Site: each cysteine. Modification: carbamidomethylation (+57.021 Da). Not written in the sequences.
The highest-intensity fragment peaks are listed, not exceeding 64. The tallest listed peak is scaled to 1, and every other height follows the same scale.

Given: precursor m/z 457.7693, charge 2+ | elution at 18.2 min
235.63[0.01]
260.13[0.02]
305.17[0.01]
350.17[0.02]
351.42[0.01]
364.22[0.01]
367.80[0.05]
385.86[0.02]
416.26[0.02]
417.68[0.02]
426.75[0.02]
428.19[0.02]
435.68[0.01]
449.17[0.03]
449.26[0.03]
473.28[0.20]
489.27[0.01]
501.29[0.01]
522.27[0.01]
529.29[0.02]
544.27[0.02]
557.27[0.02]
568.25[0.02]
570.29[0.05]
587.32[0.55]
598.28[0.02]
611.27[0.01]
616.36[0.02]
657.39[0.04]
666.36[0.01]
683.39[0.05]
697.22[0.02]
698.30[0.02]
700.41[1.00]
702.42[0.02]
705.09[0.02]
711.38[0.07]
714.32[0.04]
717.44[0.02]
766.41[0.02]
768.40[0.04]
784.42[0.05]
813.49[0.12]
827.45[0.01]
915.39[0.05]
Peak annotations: y3 at 416.26, y4 at 473.28, y5 at 587.32, y6 at 700.41, y7 at 813.49, y5-NH3 at 570.29, parent-NH3 2+ at 449.26
Peptide matches:
1. TLINGLQR	confident
Matched intensity: 69%; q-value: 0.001; Neutral mass: 913.524 Da; Peptide ends: one end was not made by the enzyme; Order not fixed by the main ion series: L6-R8

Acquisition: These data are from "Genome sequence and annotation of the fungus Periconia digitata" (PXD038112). The analysed material came from Periconia digitata. Sample conditions: strain: Y3 (CNCM I-4278); material: mycelium. Protease for the digest: trypsin. Spectra were acquired on timsTOF Pro.